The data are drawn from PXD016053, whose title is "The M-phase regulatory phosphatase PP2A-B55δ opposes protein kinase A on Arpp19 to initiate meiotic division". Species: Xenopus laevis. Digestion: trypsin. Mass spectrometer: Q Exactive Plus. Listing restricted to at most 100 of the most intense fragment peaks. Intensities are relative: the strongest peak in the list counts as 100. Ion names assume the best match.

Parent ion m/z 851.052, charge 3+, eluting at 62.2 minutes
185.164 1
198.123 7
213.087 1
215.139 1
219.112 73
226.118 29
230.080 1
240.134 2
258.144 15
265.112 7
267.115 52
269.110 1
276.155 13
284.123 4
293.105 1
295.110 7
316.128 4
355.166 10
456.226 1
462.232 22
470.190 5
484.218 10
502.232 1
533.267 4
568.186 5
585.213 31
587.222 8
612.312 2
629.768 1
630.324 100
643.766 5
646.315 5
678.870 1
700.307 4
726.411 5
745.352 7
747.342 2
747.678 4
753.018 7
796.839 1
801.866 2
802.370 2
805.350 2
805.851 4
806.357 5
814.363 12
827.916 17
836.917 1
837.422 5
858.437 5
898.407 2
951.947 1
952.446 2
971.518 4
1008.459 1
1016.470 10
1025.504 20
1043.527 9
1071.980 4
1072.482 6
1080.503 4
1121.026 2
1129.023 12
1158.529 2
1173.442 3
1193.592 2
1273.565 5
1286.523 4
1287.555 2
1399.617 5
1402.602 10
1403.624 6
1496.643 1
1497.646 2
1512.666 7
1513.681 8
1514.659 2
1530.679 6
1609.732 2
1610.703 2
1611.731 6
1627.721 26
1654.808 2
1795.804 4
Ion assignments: 276.155 y2 +EK | 462.232 y3 +W | 533.267 y4 +A | 630.324 y5 +P | 745.352 y6 +D | 858.437 y7 +L | 971.518 y8 +L | 836.917 y13 2+ | 951.947 y15 2+ +DD | 1016.470 y16 2+ +E | 1080.503 y17 2+ +Q | 1129.023 y18 2+ +P | 753.018 y18 3+ | 295.110 b2 +YM | 258.144 y2-H2O | 612.312 y5-H2O | 1654.808 y13-H2O | 827.916 y13-H2O 2+ | 1071.980 y17-NH3 2+ | 267.115 a2 | 198.123 int(PQ-CO) | 213.087 int(DP) | 226.118 int(PQ) | 284.123 int(DPA) | 316.128 int(WE) | 470.190 int(PQED) | 484.218 int(PAWE) | 585.213 int(PQEDD) | 952.446 y15 2+ iso1 | 1072.482 y17-NH3 2+ iso1
Interpretation: YMPQEDDW[Oxidation]DRDLLLDPAWEK
Confidence in the match: almost certain
Runners-up: n/a
PTMs: oxidation on W8
Elemental formula: C114H163N27O38S
Monoisotopic mass: 2550.1373 Da
Intensity explained: 56%
Bond coverage: 12 of 19
Observed mass: 2550.134 Da
Order not fixed by the main ion series: Y1-M2, W8-L12, E19-K20